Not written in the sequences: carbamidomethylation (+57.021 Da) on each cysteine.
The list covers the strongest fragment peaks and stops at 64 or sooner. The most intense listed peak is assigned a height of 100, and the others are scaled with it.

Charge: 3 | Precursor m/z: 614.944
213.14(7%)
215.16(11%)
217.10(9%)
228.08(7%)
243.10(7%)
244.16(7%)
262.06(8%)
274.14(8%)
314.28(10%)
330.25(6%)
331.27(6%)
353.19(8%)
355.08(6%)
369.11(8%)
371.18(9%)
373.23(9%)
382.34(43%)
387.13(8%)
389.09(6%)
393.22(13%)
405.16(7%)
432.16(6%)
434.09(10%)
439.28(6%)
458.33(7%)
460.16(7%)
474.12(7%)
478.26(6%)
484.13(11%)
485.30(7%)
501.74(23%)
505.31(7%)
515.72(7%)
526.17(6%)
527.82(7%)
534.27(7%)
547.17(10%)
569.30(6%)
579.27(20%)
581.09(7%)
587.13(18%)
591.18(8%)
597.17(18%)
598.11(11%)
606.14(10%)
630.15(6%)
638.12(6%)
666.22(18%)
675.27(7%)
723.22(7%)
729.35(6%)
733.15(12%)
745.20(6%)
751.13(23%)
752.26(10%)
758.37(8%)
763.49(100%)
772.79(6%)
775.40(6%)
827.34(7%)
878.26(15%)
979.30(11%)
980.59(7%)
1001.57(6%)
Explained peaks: {"262.06": "y2", "393.22": "y3", "579.27": "y4", "666.22": "y5", "763.49": "y6", "382.34": "y6²⁺", "878.26": "y7", "979.30": "y8", "274.14": "b2", "432.16": "b4", "547.17": "b5", "751.13": "b7", "244.16": "y2-H2O", "733.15": "b7-H2O", "752.26": "b7 iso1"}
Candidate: ICGTDFGLTDPSWMSR
Probability: 0.99
Close rivals: none in contention
Monoisotopic mass: 1841.8077 Da
Explained intensity: 43%
Backbone bonds with an ion: 11 of 15
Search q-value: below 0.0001
Source protein: Uncharacterized aromatic compound monooxygenase YhjG (yhjG, O07561)
Location: 246-261
Observed mass: 1841.810 Da

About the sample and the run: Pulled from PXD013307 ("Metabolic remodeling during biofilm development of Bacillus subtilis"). The sample under study is from Bacillus subtilis subsp. subtilis NCIB 3610 = ATCC 6051 = DSM 10. Recorded for this sample: strain: NCIB 3610; material: pellicle biofilm cells; time: 32 h. Digestion of the proteins employed trypsin. Fragment ions were generated by HCD. Fragments were measured at unit resolution, so match them within 0.5 m/z.